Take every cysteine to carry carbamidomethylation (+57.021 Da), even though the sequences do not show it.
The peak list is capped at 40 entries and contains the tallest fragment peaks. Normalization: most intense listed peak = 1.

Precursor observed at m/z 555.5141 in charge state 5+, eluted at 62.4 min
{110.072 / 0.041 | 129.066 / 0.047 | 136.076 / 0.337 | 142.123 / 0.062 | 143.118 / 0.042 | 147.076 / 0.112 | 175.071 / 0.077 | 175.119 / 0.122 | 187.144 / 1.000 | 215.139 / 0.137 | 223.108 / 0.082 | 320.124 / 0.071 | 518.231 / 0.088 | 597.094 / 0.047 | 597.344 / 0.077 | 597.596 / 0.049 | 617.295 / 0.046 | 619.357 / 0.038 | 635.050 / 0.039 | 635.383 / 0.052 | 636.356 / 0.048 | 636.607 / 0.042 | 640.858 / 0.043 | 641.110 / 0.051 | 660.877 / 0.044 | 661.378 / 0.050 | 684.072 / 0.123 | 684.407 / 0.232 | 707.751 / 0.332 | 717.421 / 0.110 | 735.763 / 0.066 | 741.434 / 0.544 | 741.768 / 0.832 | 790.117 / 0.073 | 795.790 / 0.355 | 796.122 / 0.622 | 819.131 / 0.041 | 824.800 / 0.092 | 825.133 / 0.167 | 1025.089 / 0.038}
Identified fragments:
mz,ion
175.119,y1
518.231,y4
617.295,y5
660.877,y11^2+
717.421,y12^2+
635.050,y16^3+
684.072,y17^3+
707.751,y18^3+
741.434,y19^3+
795.790,y20^3+
824.800,y21^3+
215.139,b2
187.144,a2
147.076,int SS-CO
175.071,int SS
110.072,imm H
136.076,imm Y
635.383,y16^3+ isotope
661.378,y11^2+ isotope
684.407,y17^3+ isotope
741.768,y19^3+ isotope
796.122,y20^3+ isotope
825.133,y21^3+ isotope
Peptide: TISSYTAFSRLILILRALHVNNDR
Probability correct: 0.99
Modified residues: none
Calculated mass: 2772.5399 Da
Error: -2.1 ppm
Bond coverage: 12 of 23
Organism: Homo sapiens

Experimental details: Species sampled: Homo sapiens. Proteolytic enzyme: trypsin. Precursor fragmentation: HCD.